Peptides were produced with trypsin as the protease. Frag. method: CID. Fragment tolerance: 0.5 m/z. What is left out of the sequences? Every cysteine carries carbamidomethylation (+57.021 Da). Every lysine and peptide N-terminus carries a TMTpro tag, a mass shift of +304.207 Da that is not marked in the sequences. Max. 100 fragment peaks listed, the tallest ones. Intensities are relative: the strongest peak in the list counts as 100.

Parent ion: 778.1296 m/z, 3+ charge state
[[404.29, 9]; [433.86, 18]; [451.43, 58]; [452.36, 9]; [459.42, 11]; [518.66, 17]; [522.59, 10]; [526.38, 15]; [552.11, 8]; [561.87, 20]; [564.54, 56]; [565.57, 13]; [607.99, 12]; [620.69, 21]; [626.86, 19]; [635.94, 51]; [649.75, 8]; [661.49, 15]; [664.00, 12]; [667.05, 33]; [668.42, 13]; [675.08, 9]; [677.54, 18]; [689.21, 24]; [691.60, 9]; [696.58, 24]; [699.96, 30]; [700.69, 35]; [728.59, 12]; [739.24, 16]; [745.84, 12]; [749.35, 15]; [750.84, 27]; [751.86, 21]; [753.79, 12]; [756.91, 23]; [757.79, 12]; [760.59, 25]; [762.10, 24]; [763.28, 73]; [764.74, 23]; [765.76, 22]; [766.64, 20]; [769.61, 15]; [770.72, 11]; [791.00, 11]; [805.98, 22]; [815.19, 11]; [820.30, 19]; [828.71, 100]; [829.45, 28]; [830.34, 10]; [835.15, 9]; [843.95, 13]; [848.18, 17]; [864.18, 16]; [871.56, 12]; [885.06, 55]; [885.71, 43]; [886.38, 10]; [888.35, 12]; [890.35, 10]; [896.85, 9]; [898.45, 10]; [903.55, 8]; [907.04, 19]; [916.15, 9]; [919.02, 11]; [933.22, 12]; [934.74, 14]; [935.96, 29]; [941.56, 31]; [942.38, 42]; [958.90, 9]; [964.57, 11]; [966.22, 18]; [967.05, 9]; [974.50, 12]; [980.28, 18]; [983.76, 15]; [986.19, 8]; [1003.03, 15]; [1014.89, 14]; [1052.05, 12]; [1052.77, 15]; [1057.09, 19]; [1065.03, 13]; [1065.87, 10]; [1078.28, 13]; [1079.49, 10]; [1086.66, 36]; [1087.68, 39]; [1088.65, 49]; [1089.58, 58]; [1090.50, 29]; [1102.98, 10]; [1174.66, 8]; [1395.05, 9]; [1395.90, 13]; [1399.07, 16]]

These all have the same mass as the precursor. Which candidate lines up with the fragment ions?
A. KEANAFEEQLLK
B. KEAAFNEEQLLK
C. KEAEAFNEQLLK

Best fit: A
Matched b and y ion counts: 16 for A, 13 for B and 13 for C.

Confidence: 99%
Fragment annotation:
828.71  b9++
451.43  y1+
564.54  y2+
885.06  b10++
941.56  b11++
699.96  b7++
764.74  b8++
561.87  b5++
677.54  y3+
433.86  b2++
526.38  b4++
934.74  y5+
565.57  y2+ 13C
1395.90  y9+
452.36  y1+ 13C